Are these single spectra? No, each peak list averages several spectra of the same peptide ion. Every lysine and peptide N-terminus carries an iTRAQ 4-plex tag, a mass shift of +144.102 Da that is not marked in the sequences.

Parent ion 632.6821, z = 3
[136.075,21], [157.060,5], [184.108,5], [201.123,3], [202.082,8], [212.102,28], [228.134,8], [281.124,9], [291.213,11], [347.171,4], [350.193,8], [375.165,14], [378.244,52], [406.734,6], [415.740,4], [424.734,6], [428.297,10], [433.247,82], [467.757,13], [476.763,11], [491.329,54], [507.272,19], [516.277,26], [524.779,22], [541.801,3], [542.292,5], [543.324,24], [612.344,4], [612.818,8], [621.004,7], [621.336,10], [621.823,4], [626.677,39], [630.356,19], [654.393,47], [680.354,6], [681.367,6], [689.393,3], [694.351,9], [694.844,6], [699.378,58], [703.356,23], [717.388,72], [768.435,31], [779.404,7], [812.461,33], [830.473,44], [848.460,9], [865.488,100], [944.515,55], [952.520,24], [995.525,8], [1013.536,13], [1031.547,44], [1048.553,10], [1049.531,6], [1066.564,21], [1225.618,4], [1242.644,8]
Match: GILDSSINSPNYLSK [secure]
Modifications: only the fixed ones | Formula: C78[13C]6H138N20[15N]2O27 | Calculated monoisotopic mass: 1895.0244 Da | Share of listed intensity explained: 85% | Backbone bonds with an ion: 12 of 14
Fragment assignments:
[136.075,21] = Imm-Y, [157.060,5] = ?, [184.108,5] = int PN-CO, [201.123,3] = int SI, [202.082,8] = int NS, [212.102,28] = int PN, [228.134,8] = int IN, [281.124,9] = ?, [291.213,11] = y1, [347.171,4] = ?, [350.193,8] = ?, [375.165,14] = int PNY, [378.244,52] = y2, [406.734,6] = ?, [415.740,4] = ?, [424.734,6] = y6-NH3 2+, [428.297,10] = b3, [433.247,82] = y6 2+, [467.757,13] = y7-H2O 2+, [476.763,11] = y7 2+, [491.329,54] = y3, [507.272,19] = ?, [516.277,26] = ?, [524.779,22] = y8-H2O 2+, [541.801,3] = ?, [542.292,5] = ?, [543.324,24] = b4, [612.344,4] = b5-H2O, [612.818,8] = ?, [621.004,7] = ?, [621.336,10] = ?, [621.823,4] = ?, [626.677,39] = prec-H2O 3+, [630.356,19] = b5, [654.393,47] = y4, [680.354,6] = ?, [681.367,6] = ?, [689.393,3] = a6, [694.351,9] = ?, [694.844,6] = ?, [699.378,58] = b6-H2O, [703.356,23] = ?, [717.388,72] = b6, [768.435,31] = y5, [779.404,7] = ?, [812.461,33] = b7-H2O, [830.473,44] = b7, [848.460,9] = y6-NH3, [865.488,100] = y6, [944.515,55] = b8, [952.520,24] = y7, [995.525,8] = ?, [1013.536,13] = b9-H2O, [1031.547,44] = b9, [1048.553,10] = y8-H2O, [1049.531,6] = y8-NH3, [1066.564,21] = y8, [1225.618,4] = b11-NH3, [1242.644,8] = b11

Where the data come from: Material from Plasmodium falciparum was analysed. Frag. method: HCD.